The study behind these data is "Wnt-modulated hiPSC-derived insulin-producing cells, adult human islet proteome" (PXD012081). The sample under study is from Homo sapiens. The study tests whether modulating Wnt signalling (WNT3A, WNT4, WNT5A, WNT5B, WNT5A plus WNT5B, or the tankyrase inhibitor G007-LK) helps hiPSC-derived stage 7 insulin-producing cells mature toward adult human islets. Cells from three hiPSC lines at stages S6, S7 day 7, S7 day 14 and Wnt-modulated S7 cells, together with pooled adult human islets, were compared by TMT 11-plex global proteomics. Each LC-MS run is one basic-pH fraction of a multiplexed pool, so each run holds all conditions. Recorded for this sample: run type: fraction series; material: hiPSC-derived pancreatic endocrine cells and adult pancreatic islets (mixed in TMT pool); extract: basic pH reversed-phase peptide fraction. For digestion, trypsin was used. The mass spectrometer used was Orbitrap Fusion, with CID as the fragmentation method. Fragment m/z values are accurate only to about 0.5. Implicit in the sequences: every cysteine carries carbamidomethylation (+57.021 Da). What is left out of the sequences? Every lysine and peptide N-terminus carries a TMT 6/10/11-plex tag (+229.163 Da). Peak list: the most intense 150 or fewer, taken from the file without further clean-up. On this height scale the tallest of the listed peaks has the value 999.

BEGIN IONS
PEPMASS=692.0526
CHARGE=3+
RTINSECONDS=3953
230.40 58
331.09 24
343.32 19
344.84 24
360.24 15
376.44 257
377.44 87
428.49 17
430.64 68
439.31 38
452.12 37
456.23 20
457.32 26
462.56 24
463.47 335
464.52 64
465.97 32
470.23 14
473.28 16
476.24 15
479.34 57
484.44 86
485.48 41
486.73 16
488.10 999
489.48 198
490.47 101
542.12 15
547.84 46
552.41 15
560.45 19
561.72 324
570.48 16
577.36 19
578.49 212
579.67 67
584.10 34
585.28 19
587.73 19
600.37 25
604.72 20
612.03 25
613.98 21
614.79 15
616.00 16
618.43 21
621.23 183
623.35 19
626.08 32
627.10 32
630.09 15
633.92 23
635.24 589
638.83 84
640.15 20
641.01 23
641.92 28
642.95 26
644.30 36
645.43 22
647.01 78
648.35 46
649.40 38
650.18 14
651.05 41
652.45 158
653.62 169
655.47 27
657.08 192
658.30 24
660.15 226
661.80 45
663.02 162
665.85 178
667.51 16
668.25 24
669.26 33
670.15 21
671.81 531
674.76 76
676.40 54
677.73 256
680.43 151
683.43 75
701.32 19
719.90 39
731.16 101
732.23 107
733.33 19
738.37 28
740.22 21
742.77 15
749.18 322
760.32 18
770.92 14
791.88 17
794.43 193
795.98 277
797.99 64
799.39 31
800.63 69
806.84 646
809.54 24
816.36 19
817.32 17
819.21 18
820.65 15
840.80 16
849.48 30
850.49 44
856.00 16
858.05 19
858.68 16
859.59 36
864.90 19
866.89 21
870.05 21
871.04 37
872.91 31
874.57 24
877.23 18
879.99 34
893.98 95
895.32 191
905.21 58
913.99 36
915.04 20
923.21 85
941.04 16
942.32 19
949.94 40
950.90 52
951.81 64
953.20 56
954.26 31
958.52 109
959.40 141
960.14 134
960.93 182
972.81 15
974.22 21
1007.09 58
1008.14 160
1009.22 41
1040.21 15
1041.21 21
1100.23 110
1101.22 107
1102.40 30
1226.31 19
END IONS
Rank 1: TKGNDFFIDDSK [confident, 98%]
PTMs: only the fixed ones
Calculated monoisotopic mass: 2073.1351 Da
Precursor mass error: +0.4 ppm
Explained intensity: 33%
Protein: Nucleosome-remodeling factor subunit BPTF (BPTF, Q12830)
Position in protein: 1334-1345
Organism: Homo sapiens
Observed mass: 2073.136 Da
What each peak is:
ion	m/z
y(1)+	376.44
y(1)+ isotope	377.44
y(2)+	463.47
y(2)+ isotope	464.52
b(5)++	488.10
b(6)++	561.72
y(3)+	578.49
y(3)+ isotope	579.67
b(7)++	635.24
b(9)++	749.18
b(10)++	806.84
b(4)+	859.59